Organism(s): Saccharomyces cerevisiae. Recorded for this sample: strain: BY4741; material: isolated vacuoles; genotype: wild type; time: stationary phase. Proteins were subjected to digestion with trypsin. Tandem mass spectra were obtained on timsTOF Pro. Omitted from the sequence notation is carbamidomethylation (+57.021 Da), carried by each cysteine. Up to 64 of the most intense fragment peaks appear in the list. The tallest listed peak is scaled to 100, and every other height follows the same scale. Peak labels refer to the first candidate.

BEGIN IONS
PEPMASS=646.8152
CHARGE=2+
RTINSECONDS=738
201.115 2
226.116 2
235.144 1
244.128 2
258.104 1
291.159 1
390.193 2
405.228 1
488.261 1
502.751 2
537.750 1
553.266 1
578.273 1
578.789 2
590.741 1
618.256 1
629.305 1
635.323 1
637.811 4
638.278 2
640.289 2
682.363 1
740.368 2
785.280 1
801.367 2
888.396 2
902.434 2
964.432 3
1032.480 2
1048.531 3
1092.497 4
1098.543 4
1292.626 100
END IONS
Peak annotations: 1292.626 = prec, 637.811 = prec-H2O²⁺, 1098.543 = y(9), 640.289 = y(5), 1032.480 = b(9), 740.368 = b(7), 888.396 = y(7), 244.128 = y(2)-NH3, 390.193 = y(3), 488.261 = b(5)-H2O, 405.228 = b(4), 553.266 = y(4), 635.323 = b(6)-H2O
ID: HGPITFSYENK - 0.99
Chemical formula: C59H85N15O18 | Precursor mass error: -3.0 ppm | Bond coverage: 6 of 10 | Measured neutral mass: 1291.616 Da | Order taken from the database: H1-G2, P3-I4, T5-F6, N10-K11